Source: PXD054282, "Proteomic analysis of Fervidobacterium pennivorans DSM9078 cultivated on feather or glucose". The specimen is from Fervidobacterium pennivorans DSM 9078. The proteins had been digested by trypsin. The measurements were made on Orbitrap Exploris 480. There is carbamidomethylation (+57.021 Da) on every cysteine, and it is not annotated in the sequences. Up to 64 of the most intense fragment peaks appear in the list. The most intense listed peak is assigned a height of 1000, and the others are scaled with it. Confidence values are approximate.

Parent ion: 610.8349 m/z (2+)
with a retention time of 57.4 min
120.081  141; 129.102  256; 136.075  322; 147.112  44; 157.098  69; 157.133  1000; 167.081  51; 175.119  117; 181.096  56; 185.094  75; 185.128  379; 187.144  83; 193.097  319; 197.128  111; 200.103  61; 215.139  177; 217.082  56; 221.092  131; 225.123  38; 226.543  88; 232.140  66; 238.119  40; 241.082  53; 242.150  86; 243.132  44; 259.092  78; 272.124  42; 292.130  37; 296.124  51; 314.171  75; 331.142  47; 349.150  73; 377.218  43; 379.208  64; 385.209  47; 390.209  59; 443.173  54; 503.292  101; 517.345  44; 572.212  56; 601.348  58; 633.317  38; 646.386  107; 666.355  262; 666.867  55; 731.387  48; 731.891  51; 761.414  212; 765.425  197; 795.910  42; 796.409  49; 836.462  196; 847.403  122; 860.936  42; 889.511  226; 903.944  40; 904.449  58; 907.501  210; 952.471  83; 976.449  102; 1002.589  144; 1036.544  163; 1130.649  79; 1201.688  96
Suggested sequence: ALEAAVYLSQR [almost certain, 99%]
Elemental formula: C54H89N15O17; Calculated mass: 1219.6561 Da; Mass error: -0.7 ppm
Marked peaks: imm(Y) 136.075 | a2+ 157.133 | y1+ 175.119 | b2+ 185.128 | int(LE-CO) 215.139 | int(LE-H2O) 225.123 | int(AAV) 242.150 | int(LE) 243.132 | int(EAA) 272.124 | b3+ 314.171 | b4+ 385.209 | y3+ 390.209 | y4+ 503.292 | y5+ 666.355 | y6+ 765.425 | y7+ 836.462 | y8+ 907.501 | y9+ 1036.544